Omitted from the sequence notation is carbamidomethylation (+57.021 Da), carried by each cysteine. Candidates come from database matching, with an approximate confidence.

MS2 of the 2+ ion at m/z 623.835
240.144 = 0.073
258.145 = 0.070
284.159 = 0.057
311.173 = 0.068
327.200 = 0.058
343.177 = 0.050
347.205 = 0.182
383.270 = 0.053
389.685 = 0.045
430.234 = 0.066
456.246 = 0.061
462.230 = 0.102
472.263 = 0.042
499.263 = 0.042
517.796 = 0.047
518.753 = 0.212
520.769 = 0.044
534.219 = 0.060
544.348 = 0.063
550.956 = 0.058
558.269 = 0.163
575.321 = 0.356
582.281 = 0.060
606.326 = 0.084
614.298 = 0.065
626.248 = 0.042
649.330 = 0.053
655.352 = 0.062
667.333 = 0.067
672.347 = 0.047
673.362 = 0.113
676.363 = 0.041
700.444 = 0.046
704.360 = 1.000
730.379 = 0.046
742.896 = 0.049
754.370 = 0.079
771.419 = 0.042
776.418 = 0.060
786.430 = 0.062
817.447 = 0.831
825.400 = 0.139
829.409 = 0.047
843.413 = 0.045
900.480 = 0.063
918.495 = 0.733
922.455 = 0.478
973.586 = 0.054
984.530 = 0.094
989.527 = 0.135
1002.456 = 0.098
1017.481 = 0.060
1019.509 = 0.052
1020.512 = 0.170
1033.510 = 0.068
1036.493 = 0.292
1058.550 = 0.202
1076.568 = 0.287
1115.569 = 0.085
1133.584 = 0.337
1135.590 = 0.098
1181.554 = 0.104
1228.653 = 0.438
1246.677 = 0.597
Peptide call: LGSATLEIDATR 99%
Monoisotopic mass: 1245.6565 Da | Intensity explained: 48% | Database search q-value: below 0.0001 | Residues whose order the peaks leave open: A10-R12
Identified fragments: 258.145: b(3), 311.173: b(4)-H2O, 347.205: y(3), 430.234: b(5), 462.230: y(4), 575.321: y(5), 672.347: b(7), 704.360: y(6), 817.447: y(7), 900.480: b(9), 918.495: y(8), 989.527: y(9), 1058.550: y(10)-H2O, 1076.568: y(10), 1115.569: y(11)-H2O, 1133.584: y(11)
Apparently also in the isolation window: LVNPASYDEIK (2+, m/z 624.83): 667.333: y(5), 754.370: y(6), 825.400: y(7), 922.455: y(8), 1036.493: y(9)

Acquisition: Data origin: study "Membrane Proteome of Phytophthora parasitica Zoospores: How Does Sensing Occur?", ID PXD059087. Sampled organism(s): Phytophthora nicotianae. Recorded for this sample: material: zoospore flagella membrane fraction; time: zoospore stage; medium: V8 liquid medium, then 2% water agar for 7 days, zoospores released in water; extract: membrane-enriched (Mem-PER), SDS-PAGE gel band in-gel tryptic digest. Protease for the digest: trypsin. Instrument of acquisition: timsTOF Pro.